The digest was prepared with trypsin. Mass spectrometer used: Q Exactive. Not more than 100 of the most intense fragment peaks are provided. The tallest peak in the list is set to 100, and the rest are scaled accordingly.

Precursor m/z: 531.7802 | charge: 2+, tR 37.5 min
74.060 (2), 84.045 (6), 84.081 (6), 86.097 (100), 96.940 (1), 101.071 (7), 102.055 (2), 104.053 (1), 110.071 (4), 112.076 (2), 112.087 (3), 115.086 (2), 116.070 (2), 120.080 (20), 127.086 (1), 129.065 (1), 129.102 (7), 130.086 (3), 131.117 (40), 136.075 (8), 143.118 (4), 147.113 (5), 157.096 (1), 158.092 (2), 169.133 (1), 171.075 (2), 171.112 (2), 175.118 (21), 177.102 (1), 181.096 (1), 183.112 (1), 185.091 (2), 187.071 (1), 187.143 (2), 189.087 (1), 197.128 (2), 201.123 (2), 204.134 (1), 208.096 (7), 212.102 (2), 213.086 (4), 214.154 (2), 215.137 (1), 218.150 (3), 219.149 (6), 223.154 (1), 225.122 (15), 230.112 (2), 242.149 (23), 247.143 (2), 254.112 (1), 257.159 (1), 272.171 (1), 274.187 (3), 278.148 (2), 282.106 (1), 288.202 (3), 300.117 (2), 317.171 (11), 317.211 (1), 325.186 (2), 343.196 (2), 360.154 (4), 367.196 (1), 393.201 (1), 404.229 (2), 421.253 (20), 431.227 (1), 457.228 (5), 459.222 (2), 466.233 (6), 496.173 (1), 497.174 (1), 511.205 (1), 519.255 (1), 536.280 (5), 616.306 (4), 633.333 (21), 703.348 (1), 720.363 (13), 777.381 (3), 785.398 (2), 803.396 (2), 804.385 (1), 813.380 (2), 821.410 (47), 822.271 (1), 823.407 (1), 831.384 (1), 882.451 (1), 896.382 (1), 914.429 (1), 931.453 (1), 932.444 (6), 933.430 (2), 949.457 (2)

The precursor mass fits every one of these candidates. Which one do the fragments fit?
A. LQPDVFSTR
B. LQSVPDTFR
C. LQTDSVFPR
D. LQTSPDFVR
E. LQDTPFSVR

D

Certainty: 0.99
Peaks accounted for:
74.06,Imm-T
84.05,Imm-Q-NH3
86.10,Imm-L/I
101.07,Imm-Q
112.09,Imm-R-NH3
120.08,Imm-F
157.10,internal SP-CO
158.09,y1-NH3
171.08,internal TS-H2O
175.12,y1
185.09,internal SP
189.09,internal TS
212.10,internal QT-H2O
213.09,internal PD
214.15,a2
219.15,internal FV-CO
225.12,b2-NH3
230.11,internal QT
242.15,b2
247.14,internal FV
257.16,y2-NH3
274.19,y2
282.11,internal SPD-H2O
300.12,internal SPD
317.17,y5²⁺
325.19,b3-H2O
343.20,b3
360.15,internal PDF
404.23,y3-NH3
421.25,y3
459.22,internal PDFV
466.23,y8-H2O²⁺
519.26,y4-NH3
536.28,y4
616.31,y5-NH3
633.33,y5
720.36,y6
803.40,y7-H2O
804.39,y7-NH3
821.41,y7
931.45,y8-H2O
932.44,y8-NH3